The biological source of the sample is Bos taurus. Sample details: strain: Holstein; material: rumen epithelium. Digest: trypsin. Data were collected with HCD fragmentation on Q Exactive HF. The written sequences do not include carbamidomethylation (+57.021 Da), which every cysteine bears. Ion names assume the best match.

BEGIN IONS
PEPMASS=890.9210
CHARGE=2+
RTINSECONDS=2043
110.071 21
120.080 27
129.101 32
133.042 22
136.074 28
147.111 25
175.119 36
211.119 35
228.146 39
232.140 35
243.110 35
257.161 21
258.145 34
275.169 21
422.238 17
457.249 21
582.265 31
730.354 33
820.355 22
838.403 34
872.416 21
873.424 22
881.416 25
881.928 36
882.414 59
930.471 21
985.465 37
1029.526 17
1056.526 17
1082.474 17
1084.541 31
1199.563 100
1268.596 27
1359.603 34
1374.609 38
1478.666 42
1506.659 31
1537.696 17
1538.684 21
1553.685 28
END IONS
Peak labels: y(1) +K 147.111 | y(2) +Q 275.169 | y(3) +F 422.238 | y(4) +C 582.265 | y(13) 1553.685 | b(2) +AR 228.146 | b(8) 838.403 | b(9) +F 985.465 | b(10) +V 1084.541 | b(11) +D 1199.563 | b(12) +C 1359.603 | b(13) +F 1506.659 | y(1)-H2O 129.101 | y(2)-H2O 257.161 | y(2)-NH3 258.145 | b(2)-NH3 211.119 | a(13) 1478.666 | parent-H2O^2 881.928 | parent-NH3^2 882.414 | Imm-F 120.080 | Imm-C(cam) 133.042
Rank 1: ARPPSEAEFVDCFQK, high
Modified residues: only the fixed ones
Precursor mass error: +1.4 ppm
Bond coverage: 8 of 14
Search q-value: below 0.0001
Neutral mass: 1779.827 Da
Order not fixed by the main ion series: A1-R2, P3-E8